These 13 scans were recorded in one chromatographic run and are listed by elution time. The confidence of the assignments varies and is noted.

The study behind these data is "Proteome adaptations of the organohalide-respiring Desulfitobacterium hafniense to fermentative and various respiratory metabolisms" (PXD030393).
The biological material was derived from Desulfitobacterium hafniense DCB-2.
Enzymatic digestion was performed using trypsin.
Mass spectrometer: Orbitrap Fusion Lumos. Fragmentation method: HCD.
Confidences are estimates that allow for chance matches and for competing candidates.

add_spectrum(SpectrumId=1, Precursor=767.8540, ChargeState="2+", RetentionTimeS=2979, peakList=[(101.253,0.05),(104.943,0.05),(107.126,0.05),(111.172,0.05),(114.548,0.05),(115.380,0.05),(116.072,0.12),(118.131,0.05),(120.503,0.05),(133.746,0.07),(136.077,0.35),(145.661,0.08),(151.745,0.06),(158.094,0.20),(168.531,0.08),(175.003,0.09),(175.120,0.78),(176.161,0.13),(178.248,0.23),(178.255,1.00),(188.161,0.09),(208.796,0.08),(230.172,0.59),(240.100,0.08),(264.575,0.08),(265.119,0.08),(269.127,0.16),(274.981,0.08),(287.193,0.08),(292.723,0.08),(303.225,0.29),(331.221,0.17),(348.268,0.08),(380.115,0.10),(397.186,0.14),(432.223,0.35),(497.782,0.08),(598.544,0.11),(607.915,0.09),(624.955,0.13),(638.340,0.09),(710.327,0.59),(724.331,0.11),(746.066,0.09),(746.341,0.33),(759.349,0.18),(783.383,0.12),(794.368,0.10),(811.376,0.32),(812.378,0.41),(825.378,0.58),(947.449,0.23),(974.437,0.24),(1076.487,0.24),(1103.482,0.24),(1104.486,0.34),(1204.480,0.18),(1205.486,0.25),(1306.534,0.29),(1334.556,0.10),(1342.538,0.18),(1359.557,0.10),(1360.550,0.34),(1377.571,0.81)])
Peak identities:
  136.077 imm Y
  158.094 y1-NH3
  175.120 y1
  230.172 intact tag
  303.225 a1
  331.221 b1
  380.115 int. TM[+31.9898]D
  432.223 y3
  710.327 b4
  724.331 y5
  783.383 a5
  811.376 b5
  825.378 y6
  974.437 b6
  1103.482 b7
  1204.480 y9
  1205.486 y9+i
Best candidate: [+229.1629]-TTM[+31.9898]DTYEQER
Confidence: 0.80

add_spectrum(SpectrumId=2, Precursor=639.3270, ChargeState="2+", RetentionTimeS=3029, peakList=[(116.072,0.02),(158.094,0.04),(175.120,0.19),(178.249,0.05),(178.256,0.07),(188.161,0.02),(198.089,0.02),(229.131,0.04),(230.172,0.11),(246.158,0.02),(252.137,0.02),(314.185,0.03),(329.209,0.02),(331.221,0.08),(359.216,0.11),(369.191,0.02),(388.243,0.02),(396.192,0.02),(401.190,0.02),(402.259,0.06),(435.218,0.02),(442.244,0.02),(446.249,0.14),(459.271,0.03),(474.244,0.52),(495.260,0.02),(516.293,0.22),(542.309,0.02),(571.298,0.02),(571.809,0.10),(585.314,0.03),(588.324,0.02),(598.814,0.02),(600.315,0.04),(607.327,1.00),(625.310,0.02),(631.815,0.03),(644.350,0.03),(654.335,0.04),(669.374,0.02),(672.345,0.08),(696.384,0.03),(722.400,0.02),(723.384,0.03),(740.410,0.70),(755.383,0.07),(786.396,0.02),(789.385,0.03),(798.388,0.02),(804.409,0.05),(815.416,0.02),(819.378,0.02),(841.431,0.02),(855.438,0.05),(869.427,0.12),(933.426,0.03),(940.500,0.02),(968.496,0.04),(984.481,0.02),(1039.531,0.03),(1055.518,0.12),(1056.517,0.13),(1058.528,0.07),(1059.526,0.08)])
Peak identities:
  158.094 y1-NH3
  175.120 y1
  229.131 y2-NH3
  230.172 intact tag
  246.158 y2
  331.221 a1
  359.216 b1
  442.244 y4-NH3
  446.249 a2
  459.271 y4
  474.244 b2
  542.309 y5-CH4SO
  571.298 b3
  607.327 parent-CH4SO^2
  644.350 a4
  654.335 b4-H2O
  672.345 b4
  740.410 y7-CH4SO
  755.383 b5-CH4SO
  786.396 y7-H2O
  804.409 y7
  819.378 b5
  855.438 y8-CH4SO
  869.427 b6-CH4SO
  933.426 b6
  968.496 b7-CH4SO
  1039.531 b8-CH4SO
Best candidate: [+229.1629]-EDPTM[+15.9949]NVAR
Confidence: 0.99

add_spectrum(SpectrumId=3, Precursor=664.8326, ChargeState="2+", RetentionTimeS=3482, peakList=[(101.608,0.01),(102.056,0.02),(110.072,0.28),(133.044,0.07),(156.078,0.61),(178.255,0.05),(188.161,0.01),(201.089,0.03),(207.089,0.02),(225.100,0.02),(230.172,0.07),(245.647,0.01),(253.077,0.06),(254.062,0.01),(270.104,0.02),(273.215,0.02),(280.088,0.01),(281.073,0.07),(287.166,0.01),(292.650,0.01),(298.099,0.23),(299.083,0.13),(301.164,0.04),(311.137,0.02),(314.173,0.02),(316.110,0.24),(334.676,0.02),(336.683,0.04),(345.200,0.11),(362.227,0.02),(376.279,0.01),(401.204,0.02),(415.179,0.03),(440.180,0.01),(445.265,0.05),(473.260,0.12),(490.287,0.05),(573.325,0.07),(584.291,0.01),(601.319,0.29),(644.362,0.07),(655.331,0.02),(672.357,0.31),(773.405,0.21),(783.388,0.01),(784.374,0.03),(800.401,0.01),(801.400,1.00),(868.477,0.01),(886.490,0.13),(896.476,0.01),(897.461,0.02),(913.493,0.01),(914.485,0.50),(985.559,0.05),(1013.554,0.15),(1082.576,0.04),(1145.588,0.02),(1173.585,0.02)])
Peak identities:
  102.056 imm E
  110.072 imm H
  133.044 imm C(cam)
  156.078 y1
  201.089 int. AE
  230.172 intact tag
  298.099 y2-H2O
  314.173 int. AEL
  316.110 y2
  345.200 b1
  415.179 y3
  445.265 a2
  473.260 b2
  573.325 a3
  584.291 b3-NH3
  601.319 b3
  644.362 a4
  655.331 b4-NH3
  672.357 b4
  773.405 a5
  783.388 b5-H2O
  784.374 b5-NH3
  801.400 b5
  886.490 a6
  896.476 b6-H2O
  897.461 b6-NH3
  914.485 b6
  985.559 a7
  1013.554 b7
  1145.588 a8
  1173.585 b8
Best candidate: [+229.1629]-DQQAELVC[+57.0215]H
Confidence: 0.99

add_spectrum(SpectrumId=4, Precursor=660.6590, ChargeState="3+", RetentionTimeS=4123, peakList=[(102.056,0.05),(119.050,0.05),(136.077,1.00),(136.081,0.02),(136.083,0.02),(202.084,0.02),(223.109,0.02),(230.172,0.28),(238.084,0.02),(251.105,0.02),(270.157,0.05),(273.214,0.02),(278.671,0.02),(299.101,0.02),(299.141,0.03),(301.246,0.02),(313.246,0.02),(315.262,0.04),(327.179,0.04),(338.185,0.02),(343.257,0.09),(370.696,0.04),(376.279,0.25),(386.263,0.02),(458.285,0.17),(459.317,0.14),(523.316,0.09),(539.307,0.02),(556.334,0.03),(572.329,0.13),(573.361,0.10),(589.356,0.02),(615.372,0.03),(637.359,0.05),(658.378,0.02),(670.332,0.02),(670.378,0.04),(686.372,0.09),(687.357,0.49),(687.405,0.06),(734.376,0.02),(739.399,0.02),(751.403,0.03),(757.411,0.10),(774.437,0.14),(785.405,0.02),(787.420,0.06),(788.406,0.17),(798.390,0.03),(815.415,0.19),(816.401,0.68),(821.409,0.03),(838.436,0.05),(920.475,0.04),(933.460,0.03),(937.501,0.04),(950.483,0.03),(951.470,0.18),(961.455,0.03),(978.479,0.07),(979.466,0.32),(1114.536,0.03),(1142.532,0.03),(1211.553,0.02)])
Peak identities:
  102.056 imm E
  136.077 imm Y
  202.084 int. SN
  223.109 int. YS-CO
  230.172 intact tag
  251.105 int. YS
  315.262 a1
  343.257 b1
  376.279 y1
  458.285 b2
  459.317 y2-CH4SO
  523.316 y2
  572.329 b3
  573.361 y3-CH4SO
  637.359 y3
  670.332 b4-NH3
  687.357 b4
  687.405 y4-CH4SO
  734.376 y4-NH3
  751.403 y4
  774.437 y5-CH4SO
  788.406 a5
  798.390 b5-H2O
  816.401 b5
  821.409 y5-NH3
  838.436 y5
  937.501 y6-CH4SO
  951.470 a6
  961.455 b6-H2O
  979.466 b6
  1114.536 a7
  1142.532 b7
  1211.553 b8-H2O
Best candidate: [+229.1629]-IDNN[+0.9840]EYYSNNM[+15.9949]K[+229.1629]
Confidence: 0.99

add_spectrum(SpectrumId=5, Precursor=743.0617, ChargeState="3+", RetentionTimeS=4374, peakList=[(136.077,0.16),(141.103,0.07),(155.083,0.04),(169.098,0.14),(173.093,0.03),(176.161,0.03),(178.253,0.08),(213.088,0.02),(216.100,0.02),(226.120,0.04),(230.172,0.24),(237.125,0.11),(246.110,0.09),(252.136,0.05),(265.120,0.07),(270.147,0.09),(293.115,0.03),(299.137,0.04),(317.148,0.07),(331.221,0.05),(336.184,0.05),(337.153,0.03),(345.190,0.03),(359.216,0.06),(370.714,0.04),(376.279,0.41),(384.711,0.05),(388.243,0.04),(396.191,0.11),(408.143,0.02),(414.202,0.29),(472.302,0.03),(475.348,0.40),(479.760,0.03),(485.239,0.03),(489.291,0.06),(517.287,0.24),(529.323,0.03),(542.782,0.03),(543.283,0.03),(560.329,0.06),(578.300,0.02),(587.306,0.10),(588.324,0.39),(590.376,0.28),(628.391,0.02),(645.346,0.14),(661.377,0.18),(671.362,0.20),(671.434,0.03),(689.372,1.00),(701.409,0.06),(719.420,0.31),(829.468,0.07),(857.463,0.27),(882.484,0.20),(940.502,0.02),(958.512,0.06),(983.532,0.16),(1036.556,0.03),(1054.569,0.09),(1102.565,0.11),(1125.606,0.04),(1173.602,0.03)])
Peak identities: none
Best candidate: unknown

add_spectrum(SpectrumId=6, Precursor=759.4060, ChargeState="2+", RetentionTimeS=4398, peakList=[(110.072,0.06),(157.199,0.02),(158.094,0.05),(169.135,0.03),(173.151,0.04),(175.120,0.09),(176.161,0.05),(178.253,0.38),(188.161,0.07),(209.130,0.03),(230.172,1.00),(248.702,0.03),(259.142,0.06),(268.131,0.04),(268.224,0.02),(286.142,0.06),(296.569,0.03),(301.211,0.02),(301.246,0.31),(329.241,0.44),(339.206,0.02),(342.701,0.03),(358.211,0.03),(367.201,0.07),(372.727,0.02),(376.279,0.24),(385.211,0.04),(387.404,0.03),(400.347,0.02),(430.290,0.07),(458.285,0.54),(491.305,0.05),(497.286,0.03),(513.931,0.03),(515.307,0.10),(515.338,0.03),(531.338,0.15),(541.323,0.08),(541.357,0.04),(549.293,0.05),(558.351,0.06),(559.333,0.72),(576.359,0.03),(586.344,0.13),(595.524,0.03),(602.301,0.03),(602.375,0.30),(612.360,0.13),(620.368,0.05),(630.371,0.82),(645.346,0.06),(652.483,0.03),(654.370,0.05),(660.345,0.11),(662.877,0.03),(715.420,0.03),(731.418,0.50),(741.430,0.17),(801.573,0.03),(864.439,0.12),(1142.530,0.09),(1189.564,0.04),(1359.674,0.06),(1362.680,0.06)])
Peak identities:
  230.172 intact tag
  301.246 a1
  329.241 b1
  376.279 y1
  491.305 y2
  549.293 b3
  654.370 y3
  864.439 b6
  1142.530 b8
  1189.564 y8
Best candidate: [+229.1629]-VGM[+31.9898]VTDYDK[+229.1629]
Confidence: 0.90

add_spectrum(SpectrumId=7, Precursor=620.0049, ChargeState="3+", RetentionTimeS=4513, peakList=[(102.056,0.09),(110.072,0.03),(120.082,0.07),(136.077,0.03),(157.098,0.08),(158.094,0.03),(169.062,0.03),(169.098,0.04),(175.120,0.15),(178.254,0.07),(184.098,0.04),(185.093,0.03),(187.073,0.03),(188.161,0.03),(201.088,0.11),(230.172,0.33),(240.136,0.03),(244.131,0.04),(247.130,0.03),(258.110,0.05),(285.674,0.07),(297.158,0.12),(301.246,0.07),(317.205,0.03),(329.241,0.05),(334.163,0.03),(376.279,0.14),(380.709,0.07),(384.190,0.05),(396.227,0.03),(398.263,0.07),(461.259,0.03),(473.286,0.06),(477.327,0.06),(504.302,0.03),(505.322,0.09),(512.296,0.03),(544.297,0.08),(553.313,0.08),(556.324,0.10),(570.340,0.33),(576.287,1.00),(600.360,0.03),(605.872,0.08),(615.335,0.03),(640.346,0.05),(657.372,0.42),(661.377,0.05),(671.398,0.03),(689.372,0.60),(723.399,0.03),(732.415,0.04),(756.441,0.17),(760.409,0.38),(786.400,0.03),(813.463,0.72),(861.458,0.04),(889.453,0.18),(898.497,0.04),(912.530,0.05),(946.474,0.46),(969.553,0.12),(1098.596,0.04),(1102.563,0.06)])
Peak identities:
  102.056 imm E
  157.098 int. GV
  158.094 y1-NH3
  169.062 int. EG-H2O
  169.098 int. PA
  175.120 y1
  185.093 int. SP
  187.073 int. EG
  201.088 int. AE
  230.172 intact tag
  244.131 int. GVS
  258.110 int. AEG
  285.674 y5^2
  297.158 int. PAQ
  317.205 b1
  384.190 int. SPAQ
  396.227 int. PAQV
  461.259 b3
  473.286 y4
  553.313 y5-NH3
  570.340 y5
  576.287 b4
  640.346 y6-NH3
  657.372 y6
  661.377 a5
  689.372 b5
  732.415 a6
  756.441 y7
  760.409 b6
  813.463 y8
  861.458 a7
  889.453 b7
  912.530 y9
  946.474 b8
  969.553 y10
  1098.596 y11
  1102.563 b10
Best candidate: [+229.1629]-SSGDIAEGVGVSPAQVR
Confidence: 0.99

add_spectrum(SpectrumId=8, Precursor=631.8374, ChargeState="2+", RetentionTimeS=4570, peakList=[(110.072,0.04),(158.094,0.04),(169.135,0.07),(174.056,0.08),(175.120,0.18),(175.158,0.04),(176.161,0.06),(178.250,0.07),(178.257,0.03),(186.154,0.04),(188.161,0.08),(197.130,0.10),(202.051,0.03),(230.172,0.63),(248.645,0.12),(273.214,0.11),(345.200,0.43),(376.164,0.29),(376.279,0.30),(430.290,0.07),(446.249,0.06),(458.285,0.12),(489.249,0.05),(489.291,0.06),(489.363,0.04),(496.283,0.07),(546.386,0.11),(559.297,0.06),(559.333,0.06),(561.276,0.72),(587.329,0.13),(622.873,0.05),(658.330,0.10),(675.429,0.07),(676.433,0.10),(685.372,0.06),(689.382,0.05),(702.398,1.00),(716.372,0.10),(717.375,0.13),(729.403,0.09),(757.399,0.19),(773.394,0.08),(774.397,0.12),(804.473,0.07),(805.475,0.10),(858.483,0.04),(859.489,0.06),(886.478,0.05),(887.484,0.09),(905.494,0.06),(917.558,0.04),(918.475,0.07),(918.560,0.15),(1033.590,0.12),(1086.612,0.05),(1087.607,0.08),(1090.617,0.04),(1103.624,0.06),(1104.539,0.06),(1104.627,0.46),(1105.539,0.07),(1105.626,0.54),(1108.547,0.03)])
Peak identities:
  158.094 y1-NH3
  175.120 y1
  230.172 intact tag
  345.200 b1
  376.164 y2-NH3
  446.249 b2
  489.249 y3-NH3
  561.276 b3
  658.330 b4
  685.372 y5-NH3
  702.398 y5
  729.403 a5
  757.399 b5
  918.475 y7
Best candidate: [+229.1629]-DTDPVIW[+31.9898]R
Confidence: 0.90

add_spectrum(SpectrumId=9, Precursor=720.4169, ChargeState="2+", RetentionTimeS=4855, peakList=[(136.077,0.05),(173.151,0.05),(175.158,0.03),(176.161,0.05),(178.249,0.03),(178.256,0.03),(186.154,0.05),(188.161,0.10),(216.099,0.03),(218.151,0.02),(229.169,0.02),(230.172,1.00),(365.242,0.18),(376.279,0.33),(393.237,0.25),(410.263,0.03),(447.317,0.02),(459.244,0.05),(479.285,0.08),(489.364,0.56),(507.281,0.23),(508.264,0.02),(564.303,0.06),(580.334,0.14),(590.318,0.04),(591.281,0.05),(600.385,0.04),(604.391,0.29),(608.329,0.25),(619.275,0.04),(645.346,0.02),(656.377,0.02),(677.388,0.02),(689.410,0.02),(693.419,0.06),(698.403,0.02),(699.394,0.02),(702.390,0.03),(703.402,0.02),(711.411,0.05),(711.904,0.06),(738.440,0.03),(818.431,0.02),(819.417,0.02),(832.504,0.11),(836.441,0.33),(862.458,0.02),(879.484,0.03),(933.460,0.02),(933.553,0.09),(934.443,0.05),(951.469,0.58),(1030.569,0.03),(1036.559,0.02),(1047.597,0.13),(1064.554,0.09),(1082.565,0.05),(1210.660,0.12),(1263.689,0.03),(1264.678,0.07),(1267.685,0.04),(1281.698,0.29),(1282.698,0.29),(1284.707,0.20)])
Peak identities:
  136.077 imm Y
  216.099 int. NT
  230.172 intact tag
  365.242 a1
  376.279 y1
  393.237 b1
  479.285 a2
  489.364 y2
  507.281 b2
  580.334 a3
  590.318 b3-H2O
  604.391 y3
  608.329 b3
  702.390 y4-NH3
  703.402 b4-H2O
  711.411 parent-H2O^2
  711.904 parent-NH3^2
  818.431 b5-H2O
  819.417 b5-NH3
  832.504 y5
  836.441 b5
  933.460 b6-H2O
  933.553 y6
  934.443 b6-NH3
  951.469 b6
  1030.569 y7-NH3
  1036.559 a7
  1047.597 y7
  1064.554 b7
Best candidate: [+229.1629]-YNTIDDLK[+229.1629]
Confidence: 0.99

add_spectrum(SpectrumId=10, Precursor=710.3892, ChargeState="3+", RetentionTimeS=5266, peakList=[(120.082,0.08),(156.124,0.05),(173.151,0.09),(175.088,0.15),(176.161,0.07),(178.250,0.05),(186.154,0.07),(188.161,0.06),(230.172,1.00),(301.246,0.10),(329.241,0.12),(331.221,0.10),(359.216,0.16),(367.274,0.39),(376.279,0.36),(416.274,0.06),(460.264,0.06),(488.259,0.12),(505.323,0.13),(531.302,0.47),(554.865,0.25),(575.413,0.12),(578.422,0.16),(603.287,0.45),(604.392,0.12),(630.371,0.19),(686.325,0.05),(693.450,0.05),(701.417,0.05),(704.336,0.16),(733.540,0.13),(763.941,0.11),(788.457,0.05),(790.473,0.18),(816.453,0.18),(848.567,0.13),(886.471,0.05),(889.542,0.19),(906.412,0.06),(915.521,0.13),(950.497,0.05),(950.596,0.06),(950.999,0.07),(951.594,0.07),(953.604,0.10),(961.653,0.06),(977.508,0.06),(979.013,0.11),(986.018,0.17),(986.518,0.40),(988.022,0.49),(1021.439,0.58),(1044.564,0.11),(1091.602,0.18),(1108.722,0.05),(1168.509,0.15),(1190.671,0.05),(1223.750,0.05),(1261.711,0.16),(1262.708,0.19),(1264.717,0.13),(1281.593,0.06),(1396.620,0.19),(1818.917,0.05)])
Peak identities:
  120.082 imm F
  230.172 intact tag
  331.221 a1
  359.216 b1
  367.274 y2^2
  376.279 y1
  416.274 y3-NH3^2
  460.264 a2
  488.259 b2
  554.865 y5^2
  603.287 b3
  686.325 b4-H2O
  704.336 b4
  733.540 y2
  763.941 y8^2
  848.567 y3
  906.412 b5
  961.653 y4
  1021.439 b6
  1108.722 y5
  1168.509 b7
  1223.750 y6
  1281.593 b8
  1396.620 b9
Best candidate: [+229.1629]-EEDTW[+15.9949]DFIDK[+229.1629]K[+229.1629]
Confidence: 0.90

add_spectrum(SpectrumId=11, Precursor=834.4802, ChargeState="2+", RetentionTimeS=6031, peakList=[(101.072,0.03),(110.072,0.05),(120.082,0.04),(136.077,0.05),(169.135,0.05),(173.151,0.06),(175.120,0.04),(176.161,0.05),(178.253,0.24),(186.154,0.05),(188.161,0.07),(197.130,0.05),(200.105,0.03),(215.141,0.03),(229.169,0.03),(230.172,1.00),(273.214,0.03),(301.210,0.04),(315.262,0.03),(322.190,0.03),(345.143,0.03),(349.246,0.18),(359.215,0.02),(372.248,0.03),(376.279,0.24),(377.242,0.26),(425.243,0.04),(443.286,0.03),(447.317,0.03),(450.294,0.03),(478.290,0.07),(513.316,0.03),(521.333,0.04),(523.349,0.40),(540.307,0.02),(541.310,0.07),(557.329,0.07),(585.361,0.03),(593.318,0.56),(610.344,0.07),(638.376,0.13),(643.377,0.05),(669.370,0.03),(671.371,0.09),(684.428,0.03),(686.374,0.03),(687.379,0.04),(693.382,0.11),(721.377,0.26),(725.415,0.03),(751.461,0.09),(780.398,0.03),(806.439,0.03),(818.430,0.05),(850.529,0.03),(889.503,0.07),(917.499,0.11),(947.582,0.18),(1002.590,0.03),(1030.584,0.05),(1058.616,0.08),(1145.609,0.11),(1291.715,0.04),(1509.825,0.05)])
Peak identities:
  101.072 imm Q
  120.082 imm F
  169.135 int. PV-CO
  197.130 int. PV
  230.172 intact tag
  345.143 int. TDQ
  349.246 a1
  376.279 y1
  377.242 b1
  425.243 int. PVID
  450.294 a2
  478.290 b2
  523.349 y2
  593.318 b3
  638.376 y3
  693.382 a4
  721.377 b4
  751.461 y4
  818.430 b5
  850.529 y5
  889.503 a6
  917.499 b6
  947.582 y6
  1002.590 a7
  1030.584 b7
  1058.616 y7-NH3
  1145.609 b8
  1291.715 y9
Best candidate: [+229.1629]-FTDQPVIDFK[+229.1629]
Confidence: 0.99

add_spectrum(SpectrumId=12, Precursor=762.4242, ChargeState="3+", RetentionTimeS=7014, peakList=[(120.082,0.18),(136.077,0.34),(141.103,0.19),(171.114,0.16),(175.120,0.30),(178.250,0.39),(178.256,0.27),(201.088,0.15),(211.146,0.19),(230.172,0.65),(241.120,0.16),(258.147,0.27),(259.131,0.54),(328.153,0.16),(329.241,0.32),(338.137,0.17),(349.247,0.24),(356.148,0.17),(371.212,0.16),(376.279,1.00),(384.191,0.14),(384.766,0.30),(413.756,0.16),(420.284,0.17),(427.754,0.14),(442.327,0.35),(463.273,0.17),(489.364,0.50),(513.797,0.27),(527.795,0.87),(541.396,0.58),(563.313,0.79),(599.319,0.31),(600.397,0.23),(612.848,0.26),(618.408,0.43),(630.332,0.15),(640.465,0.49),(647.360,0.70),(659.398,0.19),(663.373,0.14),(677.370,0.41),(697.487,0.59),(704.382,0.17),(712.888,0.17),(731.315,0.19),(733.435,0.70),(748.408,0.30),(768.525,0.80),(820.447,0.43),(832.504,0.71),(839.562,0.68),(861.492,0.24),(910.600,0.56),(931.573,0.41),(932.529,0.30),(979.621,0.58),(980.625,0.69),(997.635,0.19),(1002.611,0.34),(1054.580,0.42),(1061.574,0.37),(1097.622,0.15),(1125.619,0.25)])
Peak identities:
  175.120 y1
  230.172 intact tag
  338.137 int. PEE-H2O
  356.148 int. PEE
  371.212 b4^2
  427.754 b5^2
  463.273 b6^2
  527.795 b7^2
  563.313 b8^2
  612.848 b9^2
  630.332 y5-NH3
  647.360 y5
  677.370 b10^2
  704.382 b11-NH3^2
  712.888 b11^2
  748.408 y6
  861.492 y7
  932.529 y8
  1054.580 b7
  1061.574 y9
  1097.622 a8
  1125.619 b8
Best candidate: [+229.1629]-RPEELAEAVEALTPLVM[+31.9898]R
Confidence: 0.85

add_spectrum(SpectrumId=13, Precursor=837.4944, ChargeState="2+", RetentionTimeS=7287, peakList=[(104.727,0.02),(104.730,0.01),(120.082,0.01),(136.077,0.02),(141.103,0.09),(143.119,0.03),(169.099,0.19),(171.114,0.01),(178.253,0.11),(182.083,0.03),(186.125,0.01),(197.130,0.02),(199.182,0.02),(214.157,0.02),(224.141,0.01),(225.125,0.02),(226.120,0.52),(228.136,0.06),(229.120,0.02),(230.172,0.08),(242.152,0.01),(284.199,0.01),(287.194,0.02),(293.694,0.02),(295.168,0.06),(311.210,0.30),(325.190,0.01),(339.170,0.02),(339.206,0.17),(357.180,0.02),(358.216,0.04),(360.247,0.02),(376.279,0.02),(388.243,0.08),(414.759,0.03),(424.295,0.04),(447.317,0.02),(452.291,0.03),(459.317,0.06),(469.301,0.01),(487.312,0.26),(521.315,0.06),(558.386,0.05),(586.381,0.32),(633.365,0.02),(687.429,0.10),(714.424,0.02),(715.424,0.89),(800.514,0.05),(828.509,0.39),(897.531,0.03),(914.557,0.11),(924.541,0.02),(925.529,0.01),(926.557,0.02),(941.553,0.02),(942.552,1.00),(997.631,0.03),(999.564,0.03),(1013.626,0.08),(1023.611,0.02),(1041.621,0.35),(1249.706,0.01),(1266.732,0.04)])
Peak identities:
  136.077 imm Y
  141.103 int. PA-CO
  143.119 int. GI-CO
  169.099 int. PA
  171.114 int. GI
  182.083 y1
  197.130 int. VP
  226.120 int. PAG
  228.136 int. IN
  229.120 int. VE
  230.172 intact tag
  242.152 int. AGI
  284.199 int. GIL
  287.194 b1
  295.168 y2
  325.190 int. VPAG
  339.170 int. EIN-H2O
  339.206 int. PAGI
  357.180 int. EIN
  360.247 a2
  388.243 b2
  452.291 int. PAGIL
  459.317 a3
  469.301 b3-H2O
  487.312 b3
  558.386 a4
  586.381 b4
  633.365 y6
  687.429 a5
  715.424 b5
  800.514 a6
  828.509 b6
  914.557 a7
  924.541 b7-H2O
  925.529 b7-NH3
  942.552 b7
  1013.626 a8
  1023.611 b8-H2O
  1041.621 b8
  1249.706 b11-NH3
  1266.732 b11
Best candidate: [+229.1629]-GTVVEINVPAGILY
Confidence: 0.99